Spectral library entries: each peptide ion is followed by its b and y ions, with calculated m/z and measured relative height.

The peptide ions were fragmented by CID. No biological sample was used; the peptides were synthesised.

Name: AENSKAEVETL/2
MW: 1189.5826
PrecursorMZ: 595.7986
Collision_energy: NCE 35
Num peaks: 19
201.087 5 b2
233.150 21 y2
315.130 2 b3
362.192 15 y3
402.162 3 b4
461.261 9 y4
479.727 7 b9²⁺
495.759 3 y9²⁺
530.257 100 b5
560.280 2 y10²⁺
601.294 1 b6
661.340 8 y6
730.337 23 b7
789.435 2 y7
829.405 46 b8
876.467 2 y8
958.448 44 b9
990.510 10 y9
1059.495 6 b10

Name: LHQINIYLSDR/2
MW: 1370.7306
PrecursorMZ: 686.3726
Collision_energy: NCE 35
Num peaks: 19
251.150 45 b2
290.146 1 y2
377.178 8 y3
379.209 26 b3
490.262 9 y4
492.293 10 b4
561.301 2 y9²⁺
606.336 5 b5
629.831 57 y10²⁺
653.325 24 y5
719.420 14 b6
766.409 8 y6
880.452 35 y7
882.483 8 b7
993.536 43 y8
995.567 9 b8
1082.599 2 b9
1121.595 100 y9
1197.626 5 b10

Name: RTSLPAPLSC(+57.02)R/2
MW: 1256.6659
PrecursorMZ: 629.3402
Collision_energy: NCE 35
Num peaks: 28
258.156 8 b2
313.685 3 b6²⁺
316.663 3 y5²⁺
335.150 5 y2
345.188 9 b3
352.181 3 y6²⁺
362.211 14 b7²⁺
400.708 6 y7²⁺
418.753 3 b8²⁺
422.182 6 y3
457.250 8 y8²⁺
458.272 45 b4
462.269 6 b9²⁺
500.766 14 y9²⁺
535.266 9 y4
542.284 9 b10²⁺
551.290 11 y10²⁺
555.325 17 b5
632.318 5 y5
703.356 9 y6
723.415 5 b7
800.408 100 y7
836.499 52 b8
913.492 18 y8
923.531 25 b9
1000.524 37 y9
1083.562 37 b10
1101.572 75 y10

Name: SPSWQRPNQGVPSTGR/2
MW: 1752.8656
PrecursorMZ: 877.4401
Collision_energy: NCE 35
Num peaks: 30
272.124 3 b3
333.188 2 y3
420.220 3 y4
458.203 5 b4
506.762 3 y10²⁺
517.273 62 y5
569.773 8 b10²⁺
584.813 5 y11²⁺
586.262 6 b5
616.341 8 y6
619.307 3 b11²⁺
648.842 3 y12²⁺
667.834 3 b12²⁺
673.363 19 y7
711.350 3 b13²⁺
742.363 52 b6
761.873 2 b14²⁺
785.398 44 y14²⁺
790.384 3 b15²⁺
801.421 8 y8
833.924 33 y15²⁺
839.416 9 b7
915.464 3 y9
953.459 8 b8
1012.517 100 y10
1081.517 9 b9
1138.539 9 b10
1237.607 92 b11
1421.692 3 b13
1579.761 9 b15

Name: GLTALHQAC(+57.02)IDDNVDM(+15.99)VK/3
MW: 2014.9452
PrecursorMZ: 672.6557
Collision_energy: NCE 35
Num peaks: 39
246.181 6 y2
254.625 2 y4²⁺
272.160 4 b3
297.174 1 b6²⁺
343.198 2 b4
361.181 2 y6²⁺
393.217 8 y3
396.722 7 b8²⁺
418.695 3 y7²⁺
456.282 4 b5
476.208 42 y8²⁺
508.244 91 y4
533.279 56 b10²⁺
590.793 47 b11²⁺
593.341 5 b6
607.312 30 y5
612.765 27 y10²⁺
648.284 21 y11²⁺
705.328 28 b13²⁺
712.313 4 y12²⁺
721.399 30 b7
754.862 100 b14²⁺
780.843 14 y13²⁺
792.436 23 b8
812.375 10 b15²⁺
836.382 42 y7
837.385 37 y14²⁺
872.903 25 y15²⁺
885.893 26 b16²⁺
923.427 67 y16²⁺
935.427 61 b17²⁺
951.409 85 y8
952.467 71 b9
979.969 1 y17²⁺
1064.493 21 y9
1065.551 25 b10
1180.578 3 b11
1224.524 4 y10
1295.605 1 b12

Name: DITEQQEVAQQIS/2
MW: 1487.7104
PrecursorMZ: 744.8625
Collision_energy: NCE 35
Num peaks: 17
330.166 7 b3
347.193 14 y3
459.209 7 b4
475.251 17 y4
546.288 48 y5
587.267 24 b5
645.357 28 y6
715.326 45 b6
774.399 17 y7
844.368 28 b7
902.458 21 y8
943.437 100 b8
1014.474 41 b9
1030.516 17 y9
1142.532 28 b10
1159.559 7 y10
1270.591 38 b11

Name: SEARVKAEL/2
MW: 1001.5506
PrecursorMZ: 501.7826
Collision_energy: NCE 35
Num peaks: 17
217.082 10 b2
261.145 2 y2
332.182 4 y3
336.195 3 b6²⁺
371.714 10 b7²⁺
393.745 100 y7²⁺
436.235 50 b8²⁺
444.220 11 b4
458.267 2 y8²⁺
460.277 6 y4
543.289 9 b5
559.345 3 y5
671.383 43 b6
715.446 3 y6
742.421 20 b7
786.483 10 y7
871.463 2 b8

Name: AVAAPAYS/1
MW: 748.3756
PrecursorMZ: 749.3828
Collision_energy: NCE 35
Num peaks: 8
269.113 6 y2
313.187 2 b4
410.240 2 b5
437.203 100 y4
481.277 12 b6
508.240 19 y5
579.277 11 y6
644.340 94 b7

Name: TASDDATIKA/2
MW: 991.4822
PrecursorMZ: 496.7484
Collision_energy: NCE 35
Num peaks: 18
173.092 22 b2
218.150 10 y2
260.124 2 b3
331.234 3 y3
375.151 3 b4
410.706 5 y8²⁺
432.282 5 y4
446.225 2 y9²⁺
452.225 17 b9²⁺
490.178 1 b5
503.319 2 y5
561.215 2 b6
618.346 5 y6
662.263 2 b7
733.373 8 y7
775.347 19 b8
820.405 100 y8
891.442 2 y9

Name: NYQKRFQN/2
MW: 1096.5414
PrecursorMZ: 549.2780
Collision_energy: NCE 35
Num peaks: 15
261.119 4 y2
278.114 20 b2
406.172 23 b3
408.188 5 y3
410.725 17 y6²⁺
419.222 6 b6²⁺
483.251 48 b7²⁺
492.257 100 y7²⁺
534.267 4 b4
564.289 41 y4
690.368 17 b5
692.384 49 y5
820.442 42 y6
837.437 12 b6
965.495 2 b7

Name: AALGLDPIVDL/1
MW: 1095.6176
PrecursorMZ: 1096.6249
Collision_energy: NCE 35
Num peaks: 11
426.271 2 b5
541.298 8 b6
556.334 44 y5
638.351 8 b7
671.361 10 y6
751.435 33 b8
784.445 2 y7
841.467 7 y8
850.503 81 b9
954.551 18 y9
965.530 100 b10

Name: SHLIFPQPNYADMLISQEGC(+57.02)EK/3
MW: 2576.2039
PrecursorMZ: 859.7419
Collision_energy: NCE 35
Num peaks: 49
276.155 3 y2
338.182 3 b3
412.227 2 b7²⁺
436.186 10 y3
451.266 6 b4
460.753 1 b8²⁺
475.716 2 y8²⁺
493.208 23 y4
517.775 1 b9²⁺
532.258 3 y9²⁺
597.778 1 y10²⁺
598.335 10 b5
599.306 8 b10²⁺
622.250 32 y5
634.825 7 b11²⁺
655.292 2 y11²⁺
690.810 3 y12²⁺
692.338 6 b12²⁺
695.388 3 b6
750.309 27 y6
757.858 32 b13²⁺
772.342 5 y13²⁺
814.401 100 b14²⁺
823.446 18 b7
829.363 2 y14²⁺
837.341 93 y7
870.943 28 b15²⁺
877.890 17 y15²⁺
914.459 42 b16²⁺
950.425 41 y8
978.488 38 b17²⁺
990.445 19 y17²⁺
1034.542 8 b9
1043.009 62 b18²⁺
1063.509 15 y9
1071.520 35 b19²⁺
1120.522 6 y19²⁺
1151.535 17 b20²⁺
1177.064 2 y20²⁺
1194.549 4 y10
1197.605 3 b10
1216.057 29 b21²⁺
1268.642 2 b11
1309.576 6 y11
1380.613 3 y12
1383.669 3 b12
1514.710 3 b13
1543.677 1 y13
1627.794 2 b14

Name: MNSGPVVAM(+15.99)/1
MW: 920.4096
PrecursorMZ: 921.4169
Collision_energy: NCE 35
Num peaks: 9
336.159 9 y3
435.227 2 y4
532.280 39 y5
586.265 30 b6
589.301 39 y6
676.333 65 y7
685.334 100 b7
756.371 98 b8
790.376 11 y8